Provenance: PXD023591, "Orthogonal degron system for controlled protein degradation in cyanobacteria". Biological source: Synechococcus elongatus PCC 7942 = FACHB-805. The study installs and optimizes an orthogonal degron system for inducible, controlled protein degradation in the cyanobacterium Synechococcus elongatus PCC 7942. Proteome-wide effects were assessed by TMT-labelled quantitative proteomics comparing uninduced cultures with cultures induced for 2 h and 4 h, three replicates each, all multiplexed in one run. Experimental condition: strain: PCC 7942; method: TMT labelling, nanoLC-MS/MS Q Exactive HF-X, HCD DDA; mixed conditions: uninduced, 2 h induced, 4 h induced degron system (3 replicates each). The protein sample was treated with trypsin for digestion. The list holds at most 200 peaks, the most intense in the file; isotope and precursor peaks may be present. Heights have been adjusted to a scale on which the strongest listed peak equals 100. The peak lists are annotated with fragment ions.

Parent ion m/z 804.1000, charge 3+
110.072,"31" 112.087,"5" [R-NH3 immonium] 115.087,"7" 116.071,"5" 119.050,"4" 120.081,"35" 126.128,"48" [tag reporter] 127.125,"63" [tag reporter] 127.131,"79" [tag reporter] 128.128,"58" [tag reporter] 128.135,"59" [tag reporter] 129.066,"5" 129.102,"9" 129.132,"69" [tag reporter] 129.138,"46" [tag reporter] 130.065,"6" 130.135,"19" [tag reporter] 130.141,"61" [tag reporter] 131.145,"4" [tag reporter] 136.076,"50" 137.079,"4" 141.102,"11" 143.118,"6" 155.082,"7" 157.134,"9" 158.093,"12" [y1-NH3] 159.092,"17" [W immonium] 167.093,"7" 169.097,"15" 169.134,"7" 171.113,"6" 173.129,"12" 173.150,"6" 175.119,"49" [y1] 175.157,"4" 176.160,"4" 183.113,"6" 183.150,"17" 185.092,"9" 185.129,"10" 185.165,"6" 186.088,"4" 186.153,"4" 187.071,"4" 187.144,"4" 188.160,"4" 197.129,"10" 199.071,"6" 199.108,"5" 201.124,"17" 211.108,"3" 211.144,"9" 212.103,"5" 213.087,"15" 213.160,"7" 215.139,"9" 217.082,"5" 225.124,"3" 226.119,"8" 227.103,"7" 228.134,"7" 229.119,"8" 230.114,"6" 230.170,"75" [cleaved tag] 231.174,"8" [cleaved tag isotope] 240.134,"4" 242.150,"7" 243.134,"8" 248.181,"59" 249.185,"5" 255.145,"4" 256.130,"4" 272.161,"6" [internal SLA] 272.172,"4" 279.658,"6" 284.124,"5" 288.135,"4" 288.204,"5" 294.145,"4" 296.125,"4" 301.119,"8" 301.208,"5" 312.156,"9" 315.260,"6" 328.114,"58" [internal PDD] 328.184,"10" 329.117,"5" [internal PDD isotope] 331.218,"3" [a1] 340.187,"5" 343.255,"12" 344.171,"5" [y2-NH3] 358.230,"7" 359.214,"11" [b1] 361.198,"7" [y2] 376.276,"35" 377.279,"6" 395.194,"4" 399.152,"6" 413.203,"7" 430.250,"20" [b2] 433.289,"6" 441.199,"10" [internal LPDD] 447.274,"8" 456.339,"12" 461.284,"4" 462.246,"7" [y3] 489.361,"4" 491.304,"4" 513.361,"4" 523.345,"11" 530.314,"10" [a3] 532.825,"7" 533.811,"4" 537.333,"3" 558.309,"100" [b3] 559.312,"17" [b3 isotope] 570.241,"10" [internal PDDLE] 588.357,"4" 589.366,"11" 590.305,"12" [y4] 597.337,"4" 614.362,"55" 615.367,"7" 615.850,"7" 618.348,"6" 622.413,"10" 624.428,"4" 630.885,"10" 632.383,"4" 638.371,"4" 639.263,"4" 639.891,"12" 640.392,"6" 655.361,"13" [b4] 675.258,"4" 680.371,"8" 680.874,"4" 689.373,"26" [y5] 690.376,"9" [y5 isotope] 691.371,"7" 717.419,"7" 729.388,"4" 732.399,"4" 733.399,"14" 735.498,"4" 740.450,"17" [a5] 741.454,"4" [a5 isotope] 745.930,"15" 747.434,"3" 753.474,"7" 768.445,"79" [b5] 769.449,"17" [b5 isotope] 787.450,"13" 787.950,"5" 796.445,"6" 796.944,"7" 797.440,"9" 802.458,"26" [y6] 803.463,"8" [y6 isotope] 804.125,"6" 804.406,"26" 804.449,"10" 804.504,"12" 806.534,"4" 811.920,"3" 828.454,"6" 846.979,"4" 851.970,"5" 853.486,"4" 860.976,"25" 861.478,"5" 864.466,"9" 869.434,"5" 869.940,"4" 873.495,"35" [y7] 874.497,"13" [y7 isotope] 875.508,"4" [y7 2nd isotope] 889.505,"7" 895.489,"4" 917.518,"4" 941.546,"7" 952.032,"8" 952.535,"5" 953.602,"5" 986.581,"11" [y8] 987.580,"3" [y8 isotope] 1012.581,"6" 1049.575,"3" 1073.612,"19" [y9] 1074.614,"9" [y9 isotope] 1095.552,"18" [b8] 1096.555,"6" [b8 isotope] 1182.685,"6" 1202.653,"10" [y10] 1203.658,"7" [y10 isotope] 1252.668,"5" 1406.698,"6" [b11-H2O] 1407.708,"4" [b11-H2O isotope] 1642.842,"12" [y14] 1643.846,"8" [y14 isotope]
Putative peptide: [+229.1629]-EAQPLPDDLESLAIVQTWR
Posterior probability: 0.99
Chemical formula: C105[13C]4H173N26[15N]O34
Precursor mass error: +1.6 ppm
Bond coverage: 16 of 18
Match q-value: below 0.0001
Taxon: Synechococcus elongatus